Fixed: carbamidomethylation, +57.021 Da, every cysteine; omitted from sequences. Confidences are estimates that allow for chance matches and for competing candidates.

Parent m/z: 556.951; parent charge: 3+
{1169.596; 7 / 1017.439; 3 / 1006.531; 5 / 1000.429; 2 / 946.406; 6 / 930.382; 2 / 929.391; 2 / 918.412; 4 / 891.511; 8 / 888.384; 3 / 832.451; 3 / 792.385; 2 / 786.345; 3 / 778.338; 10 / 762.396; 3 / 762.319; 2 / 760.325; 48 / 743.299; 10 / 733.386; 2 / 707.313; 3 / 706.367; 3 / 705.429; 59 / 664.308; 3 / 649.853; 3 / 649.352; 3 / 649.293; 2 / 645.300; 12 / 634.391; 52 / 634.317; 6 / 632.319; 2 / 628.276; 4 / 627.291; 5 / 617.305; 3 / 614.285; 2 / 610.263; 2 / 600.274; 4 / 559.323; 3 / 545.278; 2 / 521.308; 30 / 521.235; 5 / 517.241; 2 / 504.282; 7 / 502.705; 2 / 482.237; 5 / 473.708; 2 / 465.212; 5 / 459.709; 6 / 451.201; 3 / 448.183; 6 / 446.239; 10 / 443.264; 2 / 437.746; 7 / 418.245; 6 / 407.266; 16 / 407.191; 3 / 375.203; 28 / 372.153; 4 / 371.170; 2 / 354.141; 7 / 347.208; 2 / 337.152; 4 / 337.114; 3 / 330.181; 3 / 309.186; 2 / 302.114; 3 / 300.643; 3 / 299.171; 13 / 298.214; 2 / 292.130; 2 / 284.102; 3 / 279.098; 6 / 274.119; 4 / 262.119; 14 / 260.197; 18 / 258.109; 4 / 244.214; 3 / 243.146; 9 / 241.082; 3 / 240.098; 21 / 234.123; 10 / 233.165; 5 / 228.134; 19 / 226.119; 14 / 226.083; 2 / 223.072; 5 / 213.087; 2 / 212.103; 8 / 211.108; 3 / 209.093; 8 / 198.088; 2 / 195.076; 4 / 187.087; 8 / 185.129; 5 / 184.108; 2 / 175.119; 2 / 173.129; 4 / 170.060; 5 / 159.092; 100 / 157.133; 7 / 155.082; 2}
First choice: EQNKYDWALNFIK
Match probability: 99%
Close rivals: none found
Modified residues: none
Formula: C78H113N19O22
Theoretical neutral mass: 1667.8308 Da
Intensity explained: 73%
Cleavages seen: 10 of 12
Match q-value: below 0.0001
Source protein: Adenylyl cyclase-associated protein (EHI_136150, C4M295)
Position in protein: 186-198
Observed mass: 1667.831 Da
Stretches of unproven order: E1-Q2, I12-K13
Marked peaks:
* 159.092 = Imm-W
* 705.429 = y6
* 634.391 = y5
* 760.325 = b6-18
* 521.308 = y4
* 375.203 = int(LNF)
* 240.098 = b2-18
* 228.134 = int(LN)
* 260.197 = y2
* 407.266 = y3
* 262.119 = int(NF)
* 299.171 = int(ALN)
* 645.300 = b5-18
* 234.123 = int(NF-28)
* 446.239 = int(ALNF)
* 778.338 = b6
* 243.146 = int(NK)
* 891.511 = y7
* 1169.596 = y9
* 504.282 = y4-17
* 437.746 = y7-17^2+
* 157.133 = int(AL-28)
* 354.141 = b3-18
* 946.406 = b7-18
* 279.098 = int(YD)
* 1006.531 = y8
* 521.235 = int(NKYD)
* 482.237 = b4-18
* 185.129 = int(AL)
* 258.109 = b2
* 372.153 = b3
* 274.119 = int(DW-28)
* 649.853 = y10^2+ isotope
* 649.352 = y10^2+
* 241.082 = b2-17
* 407.191 = int(KYD)
* 1017.439 = b8-18
* 706.367 = y11^2+
* 302.114 = int(DW)
* 309.186 = y5-17^2+
* 473.708 = b7-18^2+

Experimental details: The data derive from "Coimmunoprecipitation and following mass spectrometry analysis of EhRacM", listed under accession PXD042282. The biological material was derived from Entamoeba histolytica HM-1:IMSS. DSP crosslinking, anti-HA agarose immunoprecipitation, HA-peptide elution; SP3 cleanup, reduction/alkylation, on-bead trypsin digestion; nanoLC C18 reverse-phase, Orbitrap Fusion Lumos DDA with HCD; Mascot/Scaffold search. Experimental condition: strain: HM-1:IMSS; material: trophozoites; genotype: HA-EhRacM overexpression; treatment: DSP crosslinking; medium: BIS medium; extract: anti-HA co-immunoprecipitation eluate. Protease for the digest: trypsin. The mass spectrometer used for acquisition was Orbitrap Fusion Lumos.